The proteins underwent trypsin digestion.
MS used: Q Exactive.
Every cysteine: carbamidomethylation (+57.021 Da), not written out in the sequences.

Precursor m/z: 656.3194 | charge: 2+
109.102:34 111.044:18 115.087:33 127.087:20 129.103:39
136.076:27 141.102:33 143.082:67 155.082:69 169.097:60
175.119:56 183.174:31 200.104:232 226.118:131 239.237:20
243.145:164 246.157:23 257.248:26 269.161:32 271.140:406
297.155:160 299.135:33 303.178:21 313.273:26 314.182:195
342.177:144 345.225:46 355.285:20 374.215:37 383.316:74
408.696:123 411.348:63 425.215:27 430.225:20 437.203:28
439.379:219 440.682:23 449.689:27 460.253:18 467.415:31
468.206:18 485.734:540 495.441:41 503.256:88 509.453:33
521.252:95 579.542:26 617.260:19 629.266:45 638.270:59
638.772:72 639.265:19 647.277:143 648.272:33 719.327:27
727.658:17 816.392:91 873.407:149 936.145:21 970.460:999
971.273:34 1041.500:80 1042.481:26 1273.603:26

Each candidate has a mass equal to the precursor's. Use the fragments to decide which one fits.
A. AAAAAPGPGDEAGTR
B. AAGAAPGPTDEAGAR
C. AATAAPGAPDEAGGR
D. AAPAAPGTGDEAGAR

The answer is B.

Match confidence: confident
What each peak is: 970.460: y(10); 485.734: y(10)++; 271.140: b(4); 200.104: b(3); 314.182: a(5); 243.145: a(4); 297.155: int GAAP; 873.407: y(9); 342.177: b(5); 226.118: int APG; 408.696: y(8)++; 521.252: y(11)++; 816.392: y(8); 503.256: y(5); 1041.500: y(11); 155.082: int PG; 143.082: b(2); 169.097: int AP; 175.119: y(1); 374.215: y(4); 115.087: a(2); 141.102: int AP-CO; 437.203: y(9)++; 719.327: y(7); 246.157: y(2); 303.178: y(3); 127.087: int PG-CO; 468.206: int PGPTD